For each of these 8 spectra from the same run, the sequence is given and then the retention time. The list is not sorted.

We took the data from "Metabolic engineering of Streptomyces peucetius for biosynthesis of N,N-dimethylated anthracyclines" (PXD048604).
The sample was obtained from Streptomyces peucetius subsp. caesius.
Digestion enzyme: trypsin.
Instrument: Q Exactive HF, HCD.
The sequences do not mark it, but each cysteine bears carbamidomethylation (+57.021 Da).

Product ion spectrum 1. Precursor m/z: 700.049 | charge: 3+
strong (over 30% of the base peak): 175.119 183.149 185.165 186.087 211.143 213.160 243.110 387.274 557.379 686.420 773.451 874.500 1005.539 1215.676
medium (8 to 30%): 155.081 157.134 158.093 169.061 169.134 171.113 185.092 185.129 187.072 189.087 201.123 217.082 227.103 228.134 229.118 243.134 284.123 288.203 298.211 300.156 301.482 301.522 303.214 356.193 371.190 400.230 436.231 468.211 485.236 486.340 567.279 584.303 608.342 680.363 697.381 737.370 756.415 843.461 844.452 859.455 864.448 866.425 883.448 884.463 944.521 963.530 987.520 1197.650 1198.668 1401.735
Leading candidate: NAGLEVIGEPIMTSEAVVIR
Estimated probability: 99%
Explained peaks:
* 874.50 = y8
* 1005.54 = y9
* 183.15 = int. PI-CO
* 773.45 = y7
* 557.38 = y5
* 175.12 = y1
* 186.09 = b2
* 243.11 = b3
* 211.14 = int. PI
* 686.42 = y6
* 1215.68 = y11
* 213.16 = int. VI
* 387.27 = y3
* 185.17 = int. VI-CO
* 486.34 = y4
* 158.09 = a2
* 584.30 = b6
* 485.24 = b5
* 866.43 = b9-NH3
* 187.07 = int. GE
* 300.16 = int. GLE
* 356.19 = b4
* 567.28 = b6-NH3
* 288.20 = y2
* 284.12 = int. GEP
* 169.06 = b2-NH3
* 468.21 = b5-NH3
* 171.11 = int. GL
* 883.45 = b9
* 697.38 = b7
* 217.08 = int. SE
* 680.36 = b7-NH3
* 201.12 = int. EV-CO
* 189.09 = int. TS
* 371.19 = int. AGLE
* 229.12 = int. EV
* 227.10 = int. EP
* 1401.74 = y13
* 243.13 = int. LE
* 608.34 = y11^2
tR = 62.8 min

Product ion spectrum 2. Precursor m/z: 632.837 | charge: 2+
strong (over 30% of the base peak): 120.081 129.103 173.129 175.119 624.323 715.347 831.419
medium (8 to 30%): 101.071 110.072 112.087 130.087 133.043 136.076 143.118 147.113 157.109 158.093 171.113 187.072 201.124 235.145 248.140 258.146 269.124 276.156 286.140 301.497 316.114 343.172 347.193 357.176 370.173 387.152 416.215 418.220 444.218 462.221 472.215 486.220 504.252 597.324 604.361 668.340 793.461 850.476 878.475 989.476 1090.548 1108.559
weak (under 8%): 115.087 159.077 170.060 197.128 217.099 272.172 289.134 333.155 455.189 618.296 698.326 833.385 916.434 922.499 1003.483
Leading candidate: RGEEPVPLPDR
Estimated probability: 99%
Explained peaks:
* 175.12 = y1
* 624.32 = prec-NH3^2
* 1090.55 = b10
* 793.46 = y7
* 370.17 = y3-NH3
* 668.34 = b6
* 472.22 = b4
* 878.48 = b8
* 316.11 = int. GEE
* 850.48 = a8
* 112.09 = immonium R-NH3
* 157.11 = y1-H2O
* 444.22 = a4
* 1108.56 = y10
* 343.17 = b3
* 158.09 = y1-NH3
* 597.32 = y5
* 922.50 = y8
* 455.19 = b4-NH3
tR = 29.8 min

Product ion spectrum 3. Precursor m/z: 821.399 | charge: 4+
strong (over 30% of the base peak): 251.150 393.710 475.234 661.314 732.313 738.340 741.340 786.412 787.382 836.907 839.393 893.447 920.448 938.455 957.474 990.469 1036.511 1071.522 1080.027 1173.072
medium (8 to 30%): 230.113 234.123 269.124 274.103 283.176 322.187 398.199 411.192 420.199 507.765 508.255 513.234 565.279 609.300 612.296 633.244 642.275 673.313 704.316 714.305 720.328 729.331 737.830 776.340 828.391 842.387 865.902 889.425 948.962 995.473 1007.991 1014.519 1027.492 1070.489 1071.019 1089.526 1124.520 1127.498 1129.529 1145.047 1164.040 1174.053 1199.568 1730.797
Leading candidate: LHAGETETVGESGTQIVVETDDIDHFGNRR
Estimated probability: 99%
Explained peaks:
* 836.91 = y14^2
* 786.41 = y6
* 893.45 = y15^2
* 787.38 = y13^2
* 738.34 = b7
* 1173.07 = y21^2
* 839.39 = b8
* 393.71 = y6^2
* 251.15 = b2
* 1036.51 = y18^2
* 1080.03 = y19^2
* 938.46 = b9
* 957.47 = y16^2
* 1071.52 = y19-NH3^2
* 920.45 = b9-H2O
* 507.77 = y8^2
* 322.19 = b3
* 565.28 = y9^2
* 508.26 = b5
* 673.31 = y11^2
* 1124.52 = b11
* 1164.04 = y21-H2O^2
* 1071.02 = y19-H2O^2
* 948.96 = y16-NH3^2
* 995.47 = b10
* 737.83 = y12^2
* 411.19 = b8-H2O^2
* 1007.99 = y17^2
* 609.30 = b6
* 1014.52 = y8
* 720.33 = b7-H2O
* 230.11 = int. TQ
* 420.20 = b8^2
* 729.33 = y12-NH3^2
* 274.10 = int. GES
* 1027.49 = y18-H2O^2
* 828.39 = y14-NH3^2
Probably mixed in: HATCYVPGKDDEVTIDWPCAK (3+), giving y4 475.23, b5 633.24, y5 661.31, b6 732.31, y6 776.34, y7 889.43, y8 990.47, y15 1730.80
tR = 43.2 min

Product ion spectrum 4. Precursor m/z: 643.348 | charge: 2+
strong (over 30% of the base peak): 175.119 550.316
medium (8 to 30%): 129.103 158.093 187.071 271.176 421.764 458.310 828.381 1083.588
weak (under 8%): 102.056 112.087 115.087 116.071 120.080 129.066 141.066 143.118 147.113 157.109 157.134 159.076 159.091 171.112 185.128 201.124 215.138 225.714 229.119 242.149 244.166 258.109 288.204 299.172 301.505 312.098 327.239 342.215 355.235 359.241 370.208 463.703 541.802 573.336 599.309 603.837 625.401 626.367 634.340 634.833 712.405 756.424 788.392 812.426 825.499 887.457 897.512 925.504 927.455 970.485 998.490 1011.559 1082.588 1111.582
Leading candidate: ADAGELRDVALR
Estimated probability: 99%
Explained peaks:
* 550.32 = y10^2
* 175.12 = y1
* 458.31 = y4
* 421.76 = y7^2
* 187.07 = b2
* 828.38 = b8
* 158.09 = y1-NH3
* 1083.59 = a11
* 271.18 = y2-NH3
* 573.34 = y5
* 998.49 = b10
* 825.50 = y7-NH3
* 288.20 = y2
* 1111.58 = b11
* 171.11 = int. VA
* 1011.56 = y9-NH3
* 359.24 = y3
* 159.08 = a2
* 258.11 = b3
* 712.41 = y6-NH3
* 112.09 = immonium R-NH3
* 143.12 = int. VA-CO
* 1082.59 = y10-NH3
* 342.22 = y3-NH3
* 185.13 = int. AL
* 157.13 = int. AL-CO
* 927.46 = b9
* 102.06 = immonium E
* 157.11 = y1-H2O
* 634.34 = prec-H2O^2
* 541.80 = y10-NH3^2
* 129.07 = int. AG
* 634.83 = prec-NH3^2
tR = 33.4 min

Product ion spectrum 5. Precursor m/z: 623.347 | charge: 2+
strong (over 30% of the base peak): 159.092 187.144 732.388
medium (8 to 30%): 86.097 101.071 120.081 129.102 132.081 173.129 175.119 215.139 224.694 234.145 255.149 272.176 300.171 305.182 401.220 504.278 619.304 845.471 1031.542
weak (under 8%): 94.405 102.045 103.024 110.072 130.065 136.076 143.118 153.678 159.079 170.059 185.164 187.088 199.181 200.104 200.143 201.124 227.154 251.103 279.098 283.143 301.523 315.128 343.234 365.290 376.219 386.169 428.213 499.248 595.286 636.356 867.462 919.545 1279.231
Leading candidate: TLWLLDGAAASK
Estimated probability: 99%
Explained peaks:
* 159.09 = immonium W
* 187.14 = a2
* 732.39 = y8
* 845.47 = y9
* 272.18 = int. LW-CO
* 86.10 = immonium L/I
* 619.30 = y7
* 504.28 = y6
* 215.14 = b2
* 401.22 = b3
* 1031.54 = y10
* 300.17 = int. LW
* 234.15 = y2
* 305.18 = y3
* 129.10 = y1-H2O
* 376.22 = y4
* 315.13 = int. DGAA
* 200.10 = int. GAA
tR = 56.3 min

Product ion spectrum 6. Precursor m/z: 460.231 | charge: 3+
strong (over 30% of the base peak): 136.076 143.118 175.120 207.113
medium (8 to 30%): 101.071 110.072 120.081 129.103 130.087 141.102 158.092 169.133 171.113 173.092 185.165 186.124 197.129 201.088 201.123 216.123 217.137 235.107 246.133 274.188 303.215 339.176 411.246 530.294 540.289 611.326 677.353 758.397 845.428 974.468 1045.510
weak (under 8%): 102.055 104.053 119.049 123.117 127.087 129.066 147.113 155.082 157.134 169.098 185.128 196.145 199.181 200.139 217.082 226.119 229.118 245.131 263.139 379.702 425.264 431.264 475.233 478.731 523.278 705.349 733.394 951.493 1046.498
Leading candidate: VAYAESFAEHVR
Estimated probability: 99%
Explained peaks:
* 136.08 = immonium Y
* 207.11 = int. AY-CO
* 175.12 = y1
* 143.12 = a2
* 120.08 = immonium F
* 110.07 = immonium H
* 845.43 = y7
* 235.11 = int. AY
* 540.29 = y4
* 611.33 = y5
* 974.47 = y8
* 171.11 = b2
* 158.09 = y1-NH3
* 758.40 = y6
* 274.19 = y2
* 173.09 = int. AE-CO
* 411.25 = y3
* 1045.51 = y9
* 201.09 = int. AE
* 102.06 = immonium E
* 478.73 = y8-H2O^2
* 217.08 = int. ES
* 379.70 = y6^2
tR = 35.3 min

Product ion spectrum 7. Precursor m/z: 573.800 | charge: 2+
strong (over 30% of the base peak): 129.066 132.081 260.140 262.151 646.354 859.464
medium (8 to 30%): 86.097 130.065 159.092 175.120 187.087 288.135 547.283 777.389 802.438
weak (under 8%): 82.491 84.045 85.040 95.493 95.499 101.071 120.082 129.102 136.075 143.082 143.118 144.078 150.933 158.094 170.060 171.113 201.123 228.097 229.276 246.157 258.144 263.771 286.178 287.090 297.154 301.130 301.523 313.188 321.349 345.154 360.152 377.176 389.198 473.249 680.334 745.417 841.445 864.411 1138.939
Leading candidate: TWGGVVGIDSR
Estimated probability: 99%
Explained peaks:
* 859.46 = y9
* 262.15 = y2
* 260.14 = a2
* 646.35 = y6
* 86.10 = immonium L/I
* 288.14 = b2
* 547.28 = y5
* 175.12 = y1
* 159.09 = immonium W
* 802.44 = y8
* 745.42 = y7
* 377.18 = y3
* 171.11 = int. GI
* 841.45 = y9-H2O
* 313.19 = int. GGVV
* 143.12 = int. GI-CO
* 345.15 = b3
* 158.09 = y1-NH3
* 360.15 = y3-NH3
* 301.13 = int. WGG
tR = 41.8 min

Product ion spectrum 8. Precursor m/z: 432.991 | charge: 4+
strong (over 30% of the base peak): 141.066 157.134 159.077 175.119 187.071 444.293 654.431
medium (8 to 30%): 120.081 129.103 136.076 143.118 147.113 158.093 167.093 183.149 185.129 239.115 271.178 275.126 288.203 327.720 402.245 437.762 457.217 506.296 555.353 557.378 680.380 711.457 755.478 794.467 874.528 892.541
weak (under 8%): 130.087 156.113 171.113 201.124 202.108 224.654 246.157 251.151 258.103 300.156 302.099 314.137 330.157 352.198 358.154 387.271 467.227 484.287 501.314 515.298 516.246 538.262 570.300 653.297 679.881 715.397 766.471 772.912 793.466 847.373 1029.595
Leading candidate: LADADTLHHTPIGVLR
Estimated probability: 99%
Explained peaks:
* 444.29 = y4
* 175.12 = y1
* 654.43 = y6
* 159.08 = int. AD-CO
* 157.13 = a2
* 187.07 = int. AD
* 892.54 = y8
* 185.13 = b2
* 557.38 = y5
* 755.48 = y7
* 275.13 = int. HH
* 288.20 = y2
* 158.09 = y1-NH3
* 271.18 = y2-NH3
* 874.53 = y8-H2O
* 506.30 = y9-H2O^2
* 143.12 = int. IG-CO
* 239.12 = int. HT
* 327.72 = y6^2
* 352.20 = int. TLH
* 300.16 = b3
* 302.10 = int. DAD
* 467.23 = int. DTLH
* 515.30 = y9^2
* 679.88 = y12^2
* 1029.60 = y9
* 387.27 = y3
* 772.91 = y14^2
* 171.11 = int. IG
* 538.26 = b10^2
* 251.15 = int. LH
* 715.40 = y13^2
Probably mixed in: GQLRPAGLVGLGR (3+), giving y4 402.25, y5 501.31, b7 680.38, b8 793.47
tR = 39.0 min